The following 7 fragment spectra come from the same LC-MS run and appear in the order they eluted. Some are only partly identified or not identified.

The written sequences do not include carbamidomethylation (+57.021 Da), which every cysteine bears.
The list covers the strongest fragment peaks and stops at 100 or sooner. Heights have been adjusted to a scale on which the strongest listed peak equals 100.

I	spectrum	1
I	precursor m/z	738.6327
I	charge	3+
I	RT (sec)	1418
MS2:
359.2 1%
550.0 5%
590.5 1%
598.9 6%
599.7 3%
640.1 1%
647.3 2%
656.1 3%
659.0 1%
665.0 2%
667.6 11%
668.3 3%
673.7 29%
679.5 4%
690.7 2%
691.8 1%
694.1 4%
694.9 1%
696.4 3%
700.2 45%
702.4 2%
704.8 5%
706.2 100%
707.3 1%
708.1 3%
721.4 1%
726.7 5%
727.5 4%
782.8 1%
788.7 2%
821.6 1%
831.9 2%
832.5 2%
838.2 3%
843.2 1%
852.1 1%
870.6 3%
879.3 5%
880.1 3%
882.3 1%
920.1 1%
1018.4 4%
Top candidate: (pyro)-QSHSESS(ph)PDGEVKSRT(ph)PSR (toss-up, 55%); (pyro)-QSHSES(ph)SPDGEVKSRT(ph)PSR (long shot, 20%); (pyro)-QSHSESS(ph)PDGEVKS(ph)RTPSR (long shot, 10%)
The peaks do not settle the modification site.
Peak labels for the leading candidate: {"706.2": "p-H3PO4^3", "667.6": "b13-H3PO4^2", "598.9": "y10^2", "879.3": "b16-H3PO4^2", "704.8": "y12^2", "550.0": "y10-H3PO4^2", "1018.4": "b9", "696.4": "y5", "831.9": "y14^2"}

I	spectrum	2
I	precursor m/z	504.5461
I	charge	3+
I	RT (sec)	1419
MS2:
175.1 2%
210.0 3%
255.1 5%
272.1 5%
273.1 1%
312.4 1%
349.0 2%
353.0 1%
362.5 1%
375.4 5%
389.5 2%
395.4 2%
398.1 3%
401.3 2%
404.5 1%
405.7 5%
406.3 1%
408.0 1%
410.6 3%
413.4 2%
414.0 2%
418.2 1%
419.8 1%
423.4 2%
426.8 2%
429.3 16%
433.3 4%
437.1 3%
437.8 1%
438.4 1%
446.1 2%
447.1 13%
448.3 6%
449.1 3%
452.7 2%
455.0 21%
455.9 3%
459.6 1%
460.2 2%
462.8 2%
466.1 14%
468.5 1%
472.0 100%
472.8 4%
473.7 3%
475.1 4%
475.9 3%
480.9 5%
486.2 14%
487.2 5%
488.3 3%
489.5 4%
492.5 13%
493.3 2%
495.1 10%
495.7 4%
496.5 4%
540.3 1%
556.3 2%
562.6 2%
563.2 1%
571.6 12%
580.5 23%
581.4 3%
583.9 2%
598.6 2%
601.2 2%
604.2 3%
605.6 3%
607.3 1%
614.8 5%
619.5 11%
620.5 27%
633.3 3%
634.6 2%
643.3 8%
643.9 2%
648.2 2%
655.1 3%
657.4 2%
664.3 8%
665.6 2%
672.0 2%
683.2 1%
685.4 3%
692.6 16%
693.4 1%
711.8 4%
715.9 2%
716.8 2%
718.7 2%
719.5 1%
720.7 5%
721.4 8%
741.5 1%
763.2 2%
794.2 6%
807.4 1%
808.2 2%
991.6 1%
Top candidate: AGGS(ph)PASYHGSTSPR (very likely, 90%); AGGSPAS(ph)YHGSTSPR (long shot, 10%)
The peaks do not settle the modification site.
Explained intensity: 43% | Cleavages seen: 8 of 14 | Order not fixed by the main ion series: G3-S4, P5-A6, Y8-H9, G10-S13
Peak labels for the leading candidate: {"472.0": "p-H3PO4^3", "620.5": "b14-H3PO4^2 or b13^2", "580.5": "y11^2", "455.0": "b9^2", "692.6": "y13^2", "643.3": "y13-H3PO4^2", "720.7": "y14^2", "405.7": "b9-H3PO4^2", "614.8": "y12-H3PO4^2", "272.1": "y2", "496.5": "y9^2", "604.2": "y6", "175.1": "y1", "452.7": "y8^2"}

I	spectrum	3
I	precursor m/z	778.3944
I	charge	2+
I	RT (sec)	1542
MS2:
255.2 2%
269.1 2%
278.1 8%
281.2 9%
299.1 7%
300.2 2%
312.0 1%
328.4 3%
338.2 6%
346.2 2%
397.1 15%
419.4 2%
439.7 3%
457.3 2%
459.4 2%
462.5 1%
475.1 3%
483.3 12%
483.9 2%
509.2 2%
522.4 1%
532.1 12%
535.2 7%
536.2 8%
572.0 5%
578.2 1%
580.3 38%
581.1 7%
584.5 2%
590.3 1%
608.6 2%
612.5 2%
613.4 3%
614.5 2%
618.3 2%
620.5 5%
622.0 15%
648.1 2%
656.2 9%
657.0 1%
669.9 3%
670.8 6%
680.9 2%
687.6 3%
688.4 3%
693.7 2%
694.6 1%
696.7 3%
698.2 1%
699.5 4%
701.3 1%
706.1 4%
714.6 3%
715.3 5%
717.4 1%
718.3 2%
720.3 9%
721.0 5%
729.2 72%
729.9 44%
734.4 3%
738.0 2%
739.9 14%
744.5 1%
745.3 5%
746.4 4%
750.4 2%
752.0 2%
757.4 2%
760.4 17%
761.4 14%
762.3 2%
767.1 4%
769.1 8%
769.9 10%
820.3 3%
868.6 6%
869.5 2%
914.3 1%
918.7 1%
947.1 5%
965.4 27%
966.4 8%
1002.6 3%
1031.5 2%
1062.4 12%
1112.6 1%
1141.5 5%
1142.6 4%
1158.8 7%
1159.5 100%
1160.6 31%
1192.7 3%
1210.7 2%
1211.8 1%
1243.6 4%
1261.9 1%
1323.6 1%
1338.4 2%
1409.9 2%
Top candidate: SKT(ph)PPPPPQTVQAK (likely, 70%); S(ph)KTPPPPPQTVQAK (long shot, 30%)
The peaks do not settle the modification site.
Peak labels for the leading candidate: {"1159.5": "y11", "729.2": "p-H3PO4^2", "580.3": "y11^2", "1160.6": "y11 isotope", "965.4": "y9", "622.0": "y12-H3PO4^2", "397.1": "b3", "532.1": "y10^2", "483.3": "y9^2", "1062.4": "y10", "656.2": "y6-H2O or b13-H3PO4^2", "966.4": "y9 isotope", "299.1": "b3-H3PO4", "868.6": "y8", "670.8": "y12^2", "1141.5": "y11-H2O", "767.1": "b7-H2O", "346.2": "y3", "869.5": "y8 isotope", "590.3": "b6-H3PO4"}

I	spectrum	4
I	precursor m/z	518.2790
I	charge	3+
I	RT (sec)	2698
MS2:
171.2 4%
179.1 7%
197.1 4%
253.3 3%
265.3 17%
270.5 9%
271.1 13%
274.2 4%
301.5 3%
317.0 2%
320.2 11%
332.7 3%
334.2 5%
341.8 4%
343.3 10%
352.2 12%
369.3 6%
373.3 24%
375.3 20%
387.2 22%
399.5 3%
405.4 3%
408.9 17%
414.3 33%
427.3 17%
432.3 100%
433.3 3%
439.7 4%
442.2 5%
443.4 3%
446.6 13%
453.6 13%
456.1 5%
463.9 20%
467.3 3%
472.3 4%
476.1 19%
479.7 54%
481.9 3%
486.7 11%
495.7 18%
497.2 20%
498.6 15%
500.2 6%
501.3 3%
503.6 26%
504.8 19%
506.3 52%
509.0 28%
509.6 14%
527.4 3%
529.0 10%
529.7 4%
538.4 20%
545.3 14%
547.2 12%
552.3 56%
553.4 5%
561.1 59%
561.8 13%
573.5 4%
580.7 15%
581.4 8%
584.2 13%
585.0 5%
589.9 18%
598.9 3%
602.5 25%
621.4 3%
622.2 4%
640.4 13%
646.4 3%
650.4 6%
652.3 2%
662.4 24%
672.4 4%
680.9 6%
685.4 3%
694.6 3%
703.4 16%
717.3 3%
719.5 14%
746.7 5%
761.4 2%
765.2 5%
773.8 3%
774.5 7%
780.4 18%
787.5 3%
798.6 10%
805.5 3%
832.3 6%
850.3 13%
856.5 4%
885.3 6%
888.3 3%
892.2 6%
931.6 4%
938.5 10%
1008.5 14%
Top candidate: RLS(ph)NVSLTGLGTVR (likely, 65%); RLSNVS(ph)LTGLGTVR (long shot, 30%)
The peaks do not settle the modification site.
Peak labels for the leading candidate: {"432.3": "y4", "561.1": "b10^2", "552.3": "b5-H3PO4 or b10-H2O^2", "414.3": "y4-H2O", "602.5": "y6", "375.3": "y3", "589.9": "b11^2", "427.3": "b8-H3PO4^2", "408.9": "y8^2", "703.4": "y7", "545.3": "y5", "1008.5": "b9", "850.3": "b7", "640.4": "b12^2", "352.2": "y7^2", "320.2": "b6-H3PO4^2", "650.4": "b5", "274.2": "y2", "527.4": "y5-H2O", "433.3": "y4 isotope"}

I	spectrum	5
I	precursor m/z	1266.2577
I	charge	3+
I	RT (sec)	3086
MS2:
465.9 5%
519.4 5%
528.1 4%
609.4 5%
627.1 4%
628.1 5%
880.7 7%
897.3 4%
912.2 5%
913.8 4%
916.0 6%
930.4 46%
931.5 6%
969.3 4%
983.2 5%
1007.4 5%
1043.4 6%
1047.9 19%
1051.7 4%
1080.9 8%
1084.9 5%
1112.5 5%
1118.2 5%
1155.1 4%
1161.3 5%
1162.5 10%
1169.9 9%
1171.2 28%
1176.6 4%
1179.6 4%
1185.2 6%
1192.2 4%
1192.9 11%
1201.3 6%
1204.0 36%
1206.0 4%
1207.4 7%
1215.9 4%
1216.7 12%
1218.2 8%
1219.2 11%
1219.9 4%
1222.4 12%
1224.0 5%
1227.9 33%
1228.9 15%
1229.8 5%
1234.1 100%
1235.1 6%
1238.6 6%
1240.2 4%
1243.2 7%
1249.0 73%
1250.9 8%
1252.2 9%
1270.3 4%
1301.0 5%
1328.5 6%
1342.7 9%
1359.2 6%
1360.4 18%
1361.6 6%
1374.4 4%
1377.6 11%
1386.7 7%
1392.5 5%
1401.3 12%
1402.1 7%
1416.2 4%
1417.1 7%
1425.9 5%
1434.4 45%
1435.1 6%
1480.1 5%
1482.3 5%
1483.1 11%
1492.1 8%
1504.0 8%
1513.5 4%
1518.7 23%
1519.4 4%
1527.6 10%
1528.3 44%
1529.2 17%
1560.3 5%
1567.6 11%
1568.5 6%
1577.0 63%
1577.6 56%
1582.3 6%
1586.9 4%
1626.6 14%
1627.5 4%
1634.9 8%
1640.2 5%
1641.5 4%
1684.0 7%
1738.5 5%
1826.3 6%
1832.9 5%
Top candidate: STPFIVPSS(ph)PTEQGGRKDEPMDMSVIPAGGEPFQK (likely, 70%); STPFIVPS(ph)SPTEQGGRKDEPMDMSVIPAGGEPFQK (long shot, 15%)
The peaks do not settle the modification site.
Peak labels for the leading candidate: {"1234.1": "p-H3PO4^3", "1577.0": "y29^2", "1577.6": "y30-H3PO4^2", "930.4": "y9", "1434.4": "b26^2", "1528.3": "y28^2", "1204.0": "y33^3", "1171.2": "y32^3 or y33-H3PO4^3", "1047.9": "b19^2", "1360.4": "y13", "1626.6": "y30^2", "1401.3": "y26^2", "1567.6": "y29-H2O^2", "1219.2": "b22^2", "1377.6": "b25^2", "1483.1": "b27^2", "1342.7": "y13-H2O", "1169.9": "b22-H3PO4^2", "1361.6": "y13 isotope", "931.5": "y9 isotope", "519.4": "y4", "1832.9": "y17", "1112.5": "b21-H3PO4^2", "1176.6": "b11-H2O"}

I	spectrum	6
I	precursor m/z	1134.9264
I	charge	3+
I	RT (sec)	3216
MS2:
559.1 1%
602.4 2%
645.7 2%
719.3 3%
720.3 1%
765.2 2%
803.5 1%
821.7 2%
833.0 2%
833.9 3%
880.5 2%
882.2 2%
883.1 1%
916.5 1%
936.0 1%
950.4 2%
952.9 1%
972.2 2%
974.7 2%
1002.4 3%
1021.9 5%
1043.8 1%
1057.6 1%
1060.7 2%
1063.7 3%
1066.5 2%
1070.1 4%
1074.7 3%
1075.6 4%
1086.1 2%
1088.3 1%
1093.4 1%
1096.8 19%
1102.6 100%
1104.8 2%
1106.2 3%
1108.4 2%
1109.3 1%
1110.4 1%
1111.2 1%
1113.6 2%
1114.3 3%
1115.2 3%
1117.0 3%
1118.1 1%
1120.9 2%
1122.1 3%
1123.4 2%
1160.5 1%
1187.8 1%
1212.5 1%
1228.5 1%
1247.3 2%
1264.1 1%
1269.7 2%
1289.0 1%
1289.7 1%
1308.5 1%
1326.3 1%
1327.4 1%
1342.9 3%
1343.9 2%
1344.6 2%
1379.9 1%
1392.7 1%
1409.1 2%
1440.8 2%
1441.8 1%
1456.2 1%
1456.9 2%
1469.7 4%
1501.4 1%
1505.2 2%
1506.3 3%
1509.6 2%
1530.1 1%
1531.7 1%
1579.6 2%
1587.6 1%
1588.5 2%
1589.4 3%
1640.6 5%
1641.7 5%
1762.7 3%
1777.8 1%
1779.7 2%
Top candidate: RAS(ph)AGPVPGAVVIAEGLHPSLPSPTGNSTPLGTSK (very likely, 90%)
Explained intensity: 47% | Cleavages seen: 5 of 34 | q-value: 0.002 | Order not fixed by the main ion series: R1-V7, P8-I13, A14-E15, G16-H18, P19-L31, G32-K35
Peak labels: {"1102.6": "p-H3PO4^3", "1641.7": "y17 isotope", "1640.6": "y17", "1070.1": "b22-H2O^2", "719.3": "b7", "1342.9": "y28^2", "1762.7": "b18", "1074.7": "y22^2", "1506.3": "b31^2", "974.7": "y20^2", "833.0": "b18-H3PO4^2", "720.3": "b7 isotope"}

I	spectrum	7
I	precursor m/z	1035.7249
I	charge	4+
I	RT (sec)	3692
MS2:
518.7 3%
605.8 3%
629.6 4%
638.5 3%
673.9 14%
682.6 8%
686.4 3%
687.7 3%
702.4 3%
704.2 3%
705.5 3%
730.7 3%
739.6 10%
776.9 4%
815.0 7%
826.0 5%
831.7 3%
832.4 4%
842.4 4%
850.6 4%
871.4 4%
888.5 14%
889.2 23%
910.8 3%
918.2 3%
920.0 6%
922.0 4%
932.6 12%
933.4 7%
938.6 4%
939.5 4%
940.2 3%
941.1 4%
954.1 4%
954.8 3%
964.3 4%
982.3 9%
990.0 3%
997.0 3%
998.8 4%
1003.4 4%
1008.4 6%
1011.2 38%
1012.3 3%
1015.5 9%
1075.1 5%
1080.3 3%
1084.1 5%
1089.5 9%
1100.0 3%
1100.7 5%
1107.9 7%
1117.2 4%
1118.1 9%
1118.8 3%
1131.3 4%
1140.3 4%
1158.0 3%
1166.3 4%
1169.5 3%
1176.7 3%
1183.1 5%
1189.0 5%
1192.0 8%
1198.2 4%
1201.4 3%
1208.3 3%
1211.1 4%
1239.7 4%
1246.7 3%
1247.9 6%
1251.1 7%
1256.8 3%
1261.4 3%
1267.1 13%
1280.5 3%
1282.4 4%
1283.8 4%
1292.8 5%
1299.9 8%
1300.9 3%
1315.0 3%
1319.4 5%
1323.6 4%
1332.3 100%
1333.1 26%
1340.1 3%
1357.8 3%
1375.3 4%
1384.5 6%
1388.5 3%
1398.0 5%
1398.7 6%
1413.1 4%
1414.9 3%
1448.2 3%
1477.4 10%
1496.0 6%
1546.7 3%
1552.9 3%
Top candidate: KDQAQFLADEEAMPALFSALSVSSTERT(ph)PPSSS(ph)EQPK (long shot, 10%); KDQAQFLADEEAMPALFSALSVS(ph)STERTPPSSS(ph)EQPK (long shot, 10%); KDQAQFLADEEAMPALFSALSVSSTERT(ph)PPSS(ph)SEQPK (long shot, 10%); KDQAQFLADEEAMPALFSALSVSS(ph)TERTPPSSS(ph)EQPK (long shot, 10%)
The peaks do not settle the modification site.
Peak labels for the leading candidate: {"1332.3": "y24^2", "1011.2": "p-H3PO4^4", "889.2": "y15^2", "673.9": "b12^2", "888.5": "y24^3", "1267.1": "b35-H3PO4^3 or y35-H3PO4^3", "739.6": "b13^2", "1089.5": "b20^2", "1118.1": "y20^2", "982.3": "y17^2", "1299.9": "y35^3 or b35^3", "842.4": "y7", "939.5": "y8"}

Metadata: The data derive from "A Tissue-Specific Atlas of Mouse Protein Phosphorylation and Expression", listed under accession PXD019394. The sample was taken from Mus musculus. Part of a tissue atlas of mouse protein expression and phosphorylation across nine tissues. These runs hold brain protein expression profiled by GeLC-MS, with 12 gel slices, and testis phosphoproteome profiled by SCX fractionation and IMAC enrichment, with 12 fractions each injected twice. Digestion protease: trypsin. Fragment spectra were generated by CID and measured on LTQ Orbitrap. Expect fragment mass errors of up to 0.5 m/z.